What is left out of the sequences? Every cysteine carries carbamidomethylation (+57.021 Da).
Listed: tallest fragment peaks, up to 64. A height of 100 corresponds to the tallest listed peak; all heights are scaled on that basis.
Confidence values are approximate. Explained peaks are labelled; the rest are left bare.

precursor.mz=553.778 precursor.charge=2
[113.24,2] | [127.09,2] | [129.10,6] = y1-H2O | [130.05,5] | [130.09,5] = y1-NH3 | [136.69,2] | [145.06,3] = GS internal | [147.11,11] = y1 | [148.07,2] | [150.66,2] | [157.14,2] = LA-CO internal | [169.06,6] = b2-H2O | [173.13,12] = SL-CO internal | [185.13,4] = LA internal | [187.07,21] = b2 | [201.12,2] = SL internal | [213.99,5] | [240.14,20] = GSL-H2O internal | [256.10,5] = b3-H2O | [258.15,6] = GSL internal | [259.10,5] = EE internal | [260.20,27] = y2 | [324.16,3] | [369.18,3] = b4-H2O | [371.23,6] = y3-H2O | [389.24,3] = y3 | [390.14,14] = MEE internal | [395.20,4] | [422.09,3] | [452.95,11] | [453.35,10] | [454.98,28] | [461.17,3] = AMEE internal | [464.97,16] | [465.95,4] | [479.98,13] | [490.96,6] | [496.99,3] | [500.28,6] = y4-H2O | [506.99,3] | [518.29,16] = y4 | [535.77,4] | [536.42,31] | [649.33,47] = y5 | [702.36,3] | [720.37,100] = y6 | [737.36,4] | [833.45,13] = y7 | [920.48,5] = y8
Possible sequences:
1. Q(+0.98)GSLAMEELK (0.99)
Theoretical neutral mass: 1105.5325 Da
Protein match: Leukosialin (SPN, P16150)
Protein positions: 353-362
Species: Homo sapiens
Neutral mass: 1105.541 Da
Residues whose order the peaks leave open: Q1-G2

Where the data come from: The sample was prepared from Homo sapiens. Digestion: trypsin. How were the ions fragmented? By HCD.